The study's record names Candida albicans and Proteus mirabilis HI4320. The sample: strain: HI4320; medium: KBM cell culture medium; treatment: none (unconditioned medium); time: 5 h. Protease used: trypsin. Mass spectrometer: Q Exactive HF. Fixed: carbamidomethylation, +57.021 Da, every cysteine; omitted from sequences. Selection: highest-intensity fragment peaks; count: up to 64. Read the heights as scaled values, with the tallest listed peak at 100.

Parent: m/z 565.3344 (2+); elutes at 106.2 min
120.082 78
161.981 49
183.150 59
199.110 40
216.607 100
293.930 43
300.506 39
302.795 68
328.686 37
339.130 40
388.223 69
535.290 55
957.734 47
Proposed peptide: TPLVALFGPSK, probability 0.90
Chemical formula: C54H88N12O14 | Monoisotopic mass: 1128.6543 Da | Share of listed intensity explained: 33% | Bond coverage: 3 of 10 | Species: Proteus mirabilis | Measured neutral mass: 1128.654 Da | Residues whose order the peaks leave open: T1-P2, L3-L6, G8-K11
Identified fragments: 388.22 (y4); 535.29 (y5); 199.11 (b2); 120.08 (imm F)